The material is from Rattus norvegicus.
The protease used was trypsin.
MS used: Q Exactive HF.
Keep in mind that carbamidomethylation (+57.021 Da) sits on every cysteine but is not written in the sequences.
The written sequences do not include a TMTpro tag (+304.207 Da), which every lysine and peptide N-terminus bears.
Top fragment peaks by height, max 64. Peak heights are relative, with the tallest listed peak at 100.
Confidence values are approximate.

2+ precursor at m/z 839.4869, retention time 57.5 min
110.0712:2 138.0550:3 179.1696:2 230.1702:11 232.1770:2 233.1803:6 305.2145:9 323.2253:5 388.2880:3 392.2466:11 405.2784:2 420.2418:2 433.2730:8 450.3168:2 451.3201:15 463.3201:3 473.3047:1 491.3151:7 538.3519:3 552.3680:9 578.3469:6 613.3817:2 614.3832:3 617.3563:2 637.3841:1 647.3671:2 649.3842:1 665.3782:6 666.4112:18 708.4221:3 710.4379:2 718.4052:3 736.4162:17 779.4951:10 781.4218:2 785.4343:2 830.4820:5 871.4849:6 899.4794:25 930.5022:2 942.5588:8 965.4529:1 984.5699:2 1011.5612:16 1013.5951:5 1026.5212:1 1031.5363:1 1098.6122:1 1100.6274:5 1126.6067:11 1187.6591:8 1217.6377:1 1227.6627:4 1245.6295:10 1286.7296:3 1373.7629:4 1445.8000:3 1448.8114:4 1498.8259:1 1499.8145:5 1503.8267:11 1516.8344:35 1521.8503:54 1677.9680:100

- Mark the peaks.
  305.21	intact tag
392.25	b1
451.32	y1
463.32	a2
473.30	b2-H2O
491.32	b2
552.37	y2
578.35	b3
637.38	a4
647.37	b4-H2O
649.38	y3-NH3
665.38	b4
666.41	y3
708.42	a5
718.41	b5-H2O
736.42	b5
779.50	y4
830.48	precursor-H2O²⁺
871.48	a6
899.48	b6
942.56	y5
1013.60	y6
1098.61	a8
1100.63	y7
1126.61	b8
1187.66	y8
1227.66	b9
1286.73	y9
1677.97	precursor

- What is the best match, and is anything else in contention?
  SVSSAYINTK
Match probability: 0.99
Not ruled out: none
Likely co-fragmented peptide: QPSMGCVYK (2+), giving y2 614.38, b3 617.36, y5 930.50, b6 965.45, y8 1245.63